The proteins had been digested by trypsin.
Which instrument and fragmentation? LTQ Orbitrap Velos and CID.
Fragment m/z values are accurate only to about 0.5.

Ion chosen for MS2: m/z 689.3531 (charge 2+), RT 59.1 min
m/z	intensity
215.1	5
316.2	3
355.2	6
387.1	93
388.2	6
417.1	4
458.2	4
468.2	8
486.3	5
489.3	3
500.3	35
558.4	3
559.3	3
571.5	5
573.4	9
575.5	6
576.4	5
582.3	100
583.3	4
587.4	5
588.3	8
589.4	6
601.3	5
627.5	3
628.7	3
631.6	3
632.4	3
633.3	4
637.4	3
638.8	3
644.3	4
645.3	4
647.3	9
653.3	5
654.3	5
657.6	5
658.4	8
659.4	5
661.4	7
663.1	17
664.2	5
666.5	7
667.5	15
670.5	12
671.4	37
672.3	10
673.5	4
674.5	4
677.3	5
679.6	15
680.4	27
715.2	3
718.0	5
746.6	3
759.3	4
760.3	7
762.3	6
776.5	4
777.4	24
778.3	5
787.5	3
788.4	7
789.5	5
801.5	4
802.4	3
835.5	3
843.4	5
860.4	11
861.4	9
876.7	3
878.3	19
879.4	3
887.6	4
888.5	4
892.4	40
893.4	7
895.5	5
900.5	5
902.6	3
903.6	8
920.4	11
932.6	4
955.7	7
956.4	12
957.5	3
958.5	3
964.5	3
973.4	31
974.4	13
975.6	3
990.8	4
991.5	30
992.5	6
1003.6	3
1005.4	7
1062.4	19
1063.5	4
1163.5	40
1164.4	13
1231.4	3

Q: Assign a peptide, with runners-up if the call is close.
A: TITGLDNYLPDR
P(correct): 99%

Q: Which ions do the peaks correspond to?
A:
215.1	b2+
316.2	b3+
355.2	b4-H2O+
387.1	y3+
388.2	y3+ M+1
458.2	a5+
468.2	b5-H2O+
486.3	b5+
500.3	y4+
582.3	y10++
601.3	b6+
645.3	y5-H2O+
663.1	y5+
664.2	y5+ M+1
680.4	precursor-H2O++
715.2	b7+
759.3	y6-H2O+
760.3	y6-NH3+
777.4	y6+
778.3	y6+ M+1
860.4	b8-H2O+
878.3	b8+
879.4	b8+ M+1
892.4	y7+
893.4	y7+ M+1
973.4	b9-H2O+
991.5	b9+
992.5	b9+ M+1
1005.4	y8+
1062.4	y9+
1063.5	y9+ M+1
1163.5	y10+
1164.4	y10+ M+1

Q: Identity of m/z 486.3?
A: m/z 486.3 is b5+: the first 5 residues (TITGL), charge 1+.

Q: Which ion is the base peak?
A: The signal at m/z 582.3 corresponds to y10++, namely the last 10 residues (TGLDNYLPDR), charge 2+.

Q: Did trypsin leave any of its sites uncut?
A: Missed cleavages: none.